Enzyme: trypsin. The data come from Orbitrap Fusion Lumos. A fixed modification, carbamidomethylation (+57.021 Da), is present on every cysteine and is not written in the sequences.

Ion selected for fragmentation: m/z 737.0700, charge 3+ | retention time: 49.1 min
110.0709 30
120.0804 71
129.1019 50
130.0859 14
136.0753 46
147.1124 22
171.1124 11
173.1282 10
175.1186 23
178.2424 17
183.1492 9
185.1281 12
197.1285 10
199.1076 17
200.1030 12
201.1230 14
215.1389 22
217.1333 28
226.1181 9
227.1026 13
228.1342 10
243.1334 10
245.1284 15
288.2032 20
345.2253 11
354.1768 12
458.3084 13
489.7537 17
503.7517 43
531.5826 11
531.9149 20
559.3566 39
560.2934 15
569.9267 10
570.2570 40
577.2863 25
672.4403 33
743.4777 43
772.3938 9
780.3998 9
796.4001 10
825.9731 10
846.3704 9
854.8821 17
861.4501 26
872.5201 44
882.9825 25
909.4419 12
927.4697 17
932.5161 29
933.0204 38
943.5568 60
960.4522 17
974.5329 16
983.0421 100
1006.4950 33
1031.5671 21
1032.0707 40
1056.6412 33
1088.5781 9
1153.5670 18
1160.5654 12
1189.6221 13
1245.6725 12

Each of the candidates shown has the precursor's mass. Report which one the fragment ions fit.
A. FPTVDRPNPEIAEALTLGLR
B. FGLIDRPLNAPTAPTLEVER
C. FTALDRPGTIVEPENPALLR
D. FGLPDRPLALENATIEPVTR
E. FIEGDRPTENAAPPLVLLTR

A: FPTVDRPNPEIAEALTLGLR.

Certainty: 99%
Assigned peaks: 175.1186 y1, 288.2032 y2, 345.2253 y3, 458.3084 y4, 559.3566 y5, 672.4403 y6, 743.4777 y7, 872.5201 y8, 943.5568 y9, 1056.6412 y10, 882.9825 y16++, 932.5161 y17++, 983.0421 y18++, 1031.5671 y19++, 245.1284 b2, 927.4697 b8, 1153.5670 b10, 577.2863 b10++, 974.5329 y18-NH3++, 796.4001 b7-NH3, 217.1333 a2, 171.1124 int(LG), 173.1282 int(TV-CO), 185.1281 int(IA), 197.1285 int(LT-H2O), 199.1076 int(PT), 201.1230 int(TV), 215.1389 int(LT), 227.1026 int(PE), 243.1334 int(EI), 120.0804 Imm-F, 933.0204 y17++ isotope, 1032.0707 y19++ isotope